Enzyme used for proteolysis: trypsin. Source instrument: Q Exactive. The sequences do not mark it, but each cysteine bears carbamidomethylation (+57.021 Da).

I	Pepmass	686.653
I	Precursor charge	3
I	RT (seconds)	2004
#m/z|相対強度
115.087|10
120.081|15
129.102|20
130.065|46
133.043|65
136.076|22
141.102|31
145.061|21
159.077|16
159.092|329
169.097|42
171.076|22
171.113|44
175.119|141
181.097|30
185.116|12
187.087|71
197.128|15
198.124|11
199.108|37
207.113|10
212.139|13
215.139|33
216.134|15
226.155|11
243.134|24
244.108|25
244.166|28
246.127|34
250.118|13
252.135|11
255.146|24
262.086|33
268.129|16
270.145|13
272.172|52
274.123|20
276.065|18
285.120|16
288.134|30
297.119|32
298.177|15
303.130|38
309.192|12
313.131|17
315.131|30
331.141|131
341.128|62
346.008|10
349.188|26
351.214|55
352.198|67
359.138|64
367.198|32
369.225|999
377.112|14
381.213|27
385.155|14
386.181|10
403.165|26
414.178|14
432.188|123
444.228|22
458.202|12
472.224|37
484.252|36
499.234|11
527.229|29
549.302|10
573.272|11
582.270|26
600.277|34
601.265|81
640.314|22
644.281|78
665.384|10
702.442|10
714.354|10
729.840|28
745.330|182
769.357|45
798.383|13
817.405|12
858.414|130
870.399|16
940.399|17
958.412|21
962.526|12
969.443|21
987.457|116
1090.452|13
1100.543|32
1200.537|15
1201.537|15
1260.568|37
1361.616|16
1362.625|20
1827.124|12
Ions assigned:
* 175.119 = y1 +R
* 272.172 = y2 +P
* 369.225 = y3 +P
* 185.116 = y3^2
* 484.252 = y4 +D
* 644.281 = y5 +C
* 745.330 = y6 +T
* 858.414 = y7 +I
* 987.457 = y8 +E
* 1100.543 = y9 +I
* 1260.568 = y10 +C
* 1361.616 = y11 +T
* 729.840 = y12^2 +P
* 145.061 = b2 +SG
* 331.141 = b3 +W
* 432.188 = b4 +T
* 600.277 = b6 +PA
* 798.383 = b8 +PT
* 958.412 = b9 +C
* 1200.537 = b11 +IE
* 255.146 = y2-NH3
* 351.214 = y3-H2O
* 352.198 = y3-NH3
* 969.443 = y8-H2O
* 313.131 = b3-H2O
* 414.178 = b4-H2O
* 582.270 = b6-H2O
* 940.399 = b9-H2O
* 141.102 = internal PA-CO
* 169.097 = internal PA
* 171.113 = internal TP-CO
* 181.097 = internal TP-H2O
* 197.128 = internal IT-H2O
* 199.108 = internal TP
* 215.139 = internal IT
* 243.134 = internal IE
* 244.108 = internal GW
* 246.127 = internal CI-CO
* 252.135 = internal TPA-H2O
* 262.086 = internal TC
* 270.145 = internal TPA
* 274.123 = internal CI
* 276.065 = internal CD
* 288.134 = internal WT
* 341.128 = internal PTC-H2O
* 359.138 = internal PTC
* 367.198 = internal TPAP
* 377.112 = internal TCD
* 385.155 = internal CIE-H2O
* 403.165 = internal CIE
* 472.224 = internal PTCI
* 527.229 = internal PAPTC
* 601.265 = internal PTCIE
* 640.314 = internal PAPTCI
* 714.354 = internal PTCIEI
* 133.043 = imm. C(cam)
* 159.092 = imm. W
* 1201.537 = b11 M+1
* 1362.625 = y11 M+1
Peptide matches:
1. SGWTPAPTCIEITCDPPR [0.99]
Chemical formula: C88H136N24O29S2; Calculated monoisotopic mass: 2056.9346 Da; Backbone bonds with an ion: 15 of 17